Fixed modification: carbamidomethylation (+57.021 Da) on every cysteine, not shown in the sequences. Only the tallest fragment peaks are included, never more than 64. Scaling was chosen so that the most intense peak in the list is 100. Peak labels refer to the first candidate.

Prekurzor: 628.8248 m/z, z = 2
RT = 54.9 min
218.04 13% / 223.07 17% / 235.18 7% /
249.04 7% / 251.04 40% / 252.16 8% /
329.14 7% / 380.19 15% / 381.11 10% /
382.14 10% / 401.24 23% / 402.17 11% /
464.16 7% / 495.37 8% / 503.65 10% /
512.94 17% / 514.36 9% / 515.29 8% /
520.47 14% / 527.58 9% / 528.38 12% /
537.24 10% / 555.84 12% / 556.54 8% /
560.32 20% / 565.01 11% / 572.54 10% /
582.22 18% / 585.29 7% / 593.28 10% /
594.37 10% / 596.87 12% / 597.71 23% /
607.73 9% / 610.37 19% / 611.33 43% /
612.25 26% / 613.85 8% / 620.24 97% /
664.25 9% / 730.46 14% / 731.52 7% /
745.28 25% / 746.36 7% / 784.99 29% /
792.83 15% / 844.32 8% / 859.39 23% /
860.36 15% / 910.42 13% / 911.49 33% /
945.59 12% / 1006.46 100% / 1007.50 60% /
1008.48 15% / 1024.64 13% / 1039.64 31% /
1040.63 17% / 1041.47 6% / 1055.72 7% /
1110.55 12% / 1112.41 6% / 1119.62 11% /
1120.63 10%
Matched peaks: y2 at 218.04, y5 at 593.28, y6 at 730.46, y7 at 859.39, y8 at 1006.46, y9 at 1119.62, y9(2+) at 560.32, b2 at 251.04, b5 at 664.25, b7 at 910.42, b8 at 1039.64, b9 at 1110.55, y3-H2O at 329.14, b3-H2O at 380.19, a2 at 223.07, y6+i at 731.52, y7+i at 860.36, y8+i at 1007.50, b8+i at 1040.63, y9+i at 1120.63
Interpretation: HLFEHFVEAK (0.99)
Mods: none; Chemical formula: C60H85N15O15; Explained intensity: 40%; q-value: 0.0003; Stretches of unproven order: F6-V7

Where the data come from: The sample originates from Thermaerobacillus caldiproteolyticus. Recorded for this sample: strain: 1A02591; material: culture supernatant (secretome); medium: casein medium (0.3% casein, 0.2% yeast extract, artificial seawater, pH 7.5); time: 12 h growth at 55°C; extract: TCA/acetone precipitated proteins, trypsin digest; genome: JAEILW000000000. The protein sample was treated with trypsin for digestion. Fragmentation by CID; spectra measured on LTQ Orbitrap Elite. MS2 resolution: low (0.5 m/z tolerance).